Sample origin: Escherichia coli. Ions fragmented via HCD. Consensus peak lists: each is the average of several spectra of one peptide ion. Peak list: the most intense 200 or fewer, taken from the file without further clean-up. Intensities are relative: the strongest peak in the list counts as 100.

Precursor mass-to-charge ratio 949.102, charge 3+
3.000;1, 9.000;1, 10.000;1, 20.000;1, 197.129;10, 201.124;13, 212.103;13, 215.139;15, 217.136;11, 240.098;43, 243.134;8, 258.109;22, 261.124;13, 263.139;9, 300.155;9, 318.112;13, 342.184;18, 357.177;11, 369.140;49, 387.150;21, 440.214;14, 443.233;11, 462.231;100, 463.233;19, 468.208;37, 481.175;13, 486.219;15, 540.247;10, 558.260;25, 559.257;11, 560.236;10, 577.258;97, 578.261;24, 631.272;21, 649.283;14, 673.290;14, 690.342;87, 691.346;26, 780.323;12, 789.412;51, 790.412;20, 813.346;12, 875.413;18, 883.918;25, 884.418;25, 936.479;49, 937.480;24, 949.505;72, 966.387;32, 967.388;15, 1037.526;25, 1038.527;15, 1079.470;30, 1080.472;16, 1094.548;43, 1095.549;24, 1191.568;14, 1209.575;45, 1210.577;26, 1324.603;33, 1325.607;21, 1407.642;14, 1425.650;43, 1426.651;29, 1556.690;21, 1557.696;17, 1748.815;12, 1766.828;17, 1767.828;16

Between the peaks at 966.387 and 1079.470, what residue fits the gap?
Peak-to-peak difference 113.083; matches leucine or isoleucine (L/I), residue mass 113.084.

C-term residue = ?
Arginine (R)

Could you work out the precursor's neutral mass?
Neutral mass: 2844.284 Da; formula: (m/z − 1.00728) × 3.

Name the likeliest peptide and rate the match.
EQEVYMGEIPLMTDN[+0.9840]GTFVIN[+0.9840]GTER, confident, 99%

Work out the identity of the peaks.
215.139 -> internal EI-CO, 240.098 -> b2-H2O, 243.134 -> internal EI, 258.109 -> b2, 263.139 -> internal VY, 300.155 -> internal GEI, 318.112 -> internal MGE, 342.184 -> internal PLM, 357.177 -> internal QEV, 369.140 -> b3-H2O, 387.150 -> b3, 443.233 -> internal PLMT, 462.231 -> y4, 463.233 -> y4 isotope, 468.208 -> b4-H2O, 481.175 -> internal YMGE, 486.219 -> b4, 558.260 -> internal PLMTD, 559.257 -> internal PLMTD isotope, 560.236 -> y5-NH3, 577.258 -> y5, 578.261 -> y5 isotope, 631.272 -> b5-H2O, 649.283 -> b5, 673.290 -> internal PLMTDN[+0.9840], 690.342 -> y6, 691.346 -> y6 isotope, 780.323 -> b6, 789.412 -> y7, 790.412 -> y7 isotope, 883.918 -> y16++, 884.418 -> y16++ isotope, 936.479 -> y8, 937.480 -> y8 isotope, 966.387 -> b8, 967.388 -> b8 isotope, 1037.526 -> y9, 1038.527 -> y9 isotope, 1079.470 -> b9, 1080.472 -> b9 isotope, 1094.548 -> y10, 1095.549 -> y10 isotope, 1191.568 -> y11-H2O, 1209.575 -> y11, 1210.577 -> y11 isotope, 1324.603 -> y12, 1325.607 -> y12 isotope, 1407.642 -> y13-H2O, 1425.650 -> y13, 1426.651 -> y13 isotope, 1556.690 -> y14, 1557.696 -> y14 isotope, 1748.815 -> y16-H2O, 1766.828 -> y16, 1767.828 -> y16 isotope

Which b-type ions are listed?
b2, b3, b4, b5, b6, b8 and b9.